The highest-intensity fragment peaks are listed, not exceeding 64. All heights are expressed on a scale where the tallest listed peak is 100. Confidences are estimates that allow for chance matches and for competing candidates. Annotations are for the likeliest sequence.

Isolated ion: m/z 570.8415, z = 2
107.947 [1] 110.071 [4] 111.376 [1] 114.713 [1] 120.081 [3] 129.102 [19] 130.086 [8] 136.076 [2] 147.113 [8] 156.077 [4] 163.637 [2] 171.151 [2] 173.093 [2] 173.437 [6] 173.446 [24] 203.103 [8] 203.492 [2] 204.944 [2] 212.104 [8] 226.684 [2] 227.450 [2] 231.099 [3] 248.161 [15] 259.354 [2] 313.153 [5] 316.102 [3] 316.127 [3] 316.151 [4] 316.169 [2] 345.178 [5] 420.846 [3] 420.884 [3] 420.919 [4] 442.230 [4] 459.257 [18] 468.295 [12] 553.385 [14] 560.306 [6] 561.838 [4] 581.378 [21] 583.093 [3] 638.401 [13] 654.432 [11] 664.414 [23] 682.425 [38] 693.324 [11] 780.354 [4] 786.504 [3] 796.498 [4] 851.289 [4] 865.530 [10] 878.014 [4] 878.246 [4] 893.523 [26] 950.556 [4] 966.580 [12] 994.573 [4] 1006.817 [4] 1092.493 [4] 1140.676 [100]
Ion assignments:
- y1-H2O, 129.10
- y1-NH3, 130.09
- y1, 147.11
- internal PN, 212.10
- y2, 248.16
- internal TPN, 313.15
- y3-NH3, 345.18
- y4-NH3, 442.23
- y4, 459.26
- b4, 468.30
- a5, 553.39
- y5, 560.31
- p-H2O++, 561.84
- b5, 581.38
- a6, 654.43
- b6-H2O, 664.41
- b6, 682.43
- a8, 865.53
- b8, 893.52
- a9, 966.58
- b9, 994.57
- p, 1140.68
Best hit: RTPIITPNTK, 99%
Mods: none | Molecular formula: C50H89N15O15 | Backbone bonds with an ion: 5 of 9 | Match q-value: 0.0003 | Species: Homo sapiens | Order taken from the database: R1-I4, P7-N8

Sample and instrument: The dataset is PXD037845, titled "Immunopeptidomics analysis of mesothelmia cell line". The sample under study is from Homo sapiens. The peptides under study were measured in the absence of a protease digestion step. Instrument = Orbitrap Fusion.